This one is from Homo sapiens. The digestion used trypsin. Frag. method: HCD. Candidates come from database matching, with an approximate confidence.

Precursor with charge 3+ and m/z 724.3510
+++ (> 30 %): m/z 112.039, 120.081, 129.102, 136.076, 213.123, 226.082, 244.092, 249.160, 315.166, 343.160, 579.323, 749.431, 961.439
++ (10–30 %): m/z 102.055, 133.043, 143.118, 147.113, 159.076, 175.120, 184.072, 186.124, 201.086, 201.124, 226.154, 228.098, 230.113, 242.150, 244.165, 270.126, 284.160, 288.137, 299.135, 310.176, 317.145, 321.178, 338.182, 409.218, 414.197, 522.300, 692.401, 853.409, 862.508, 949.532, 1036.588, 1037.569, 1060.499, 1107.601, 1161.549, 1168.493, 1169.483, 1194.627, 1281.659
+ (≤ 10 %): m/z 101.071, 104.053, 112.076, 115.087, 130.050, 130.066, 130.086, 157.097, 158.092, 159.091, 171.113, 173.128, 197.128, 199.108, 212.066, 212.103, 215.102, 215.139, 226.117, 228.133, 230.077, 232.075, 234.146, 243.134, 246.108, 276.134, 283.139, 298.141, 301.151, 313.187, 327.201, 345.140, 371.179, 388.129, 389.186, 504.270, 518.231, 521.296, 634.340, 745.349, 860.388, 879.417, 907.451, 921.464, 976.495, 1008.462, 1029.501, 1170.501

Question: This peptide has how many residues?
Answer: Residue count: 22.

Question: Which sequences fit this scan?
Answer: [Acetyl]-SNVASSAAC[Carbamidomethyl]SSASSLGLGLAYR
Est. probability: 99%

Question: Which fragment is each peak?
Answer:
mz,ion
175.120,y1
338.182,y2
409.218,y3
522.300,y4
579.323,y5
692.401,y6
749.431,y7
862.508,y8
949.532,y9
1036.588,y10
1107.601,y11
1194.627,y12
1281.659,y13
879.417,y18++
130.050,b1
244.092,b2
343.160,b3
414.197,b4
158.092,y1-NH3
226.082,b2-H2O
102.055,a1
315.166,a3
143.118,internal-VA-CO
159.076,internal-AS
171.113,internal-VA
173.128,internal-SL-CO
201.124,internal-SL
212.103,internal-SAA-H2O
228.098,internal-ASS-H2O
228.133,internal-GLG
230.113,internal-SAA
232.075,internal-AC[Carbamidomethyl]
242.150,internal-GLA
246.108,internal-ASS
317.145,internal-ASSA
133.043,imm. C(cam)
136.076,imm. Y

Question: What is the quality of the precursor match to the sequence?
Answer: Compared with the calculated m/z (724.3514), the error amounts to -0.6 ppm.

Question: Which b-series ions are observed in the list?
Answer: b1, b2, b3 and b4.

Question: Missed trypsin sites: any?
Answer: No, none.

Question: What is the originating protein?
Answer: Alpha-internexin (INA, Q16352), residues 46 to 67.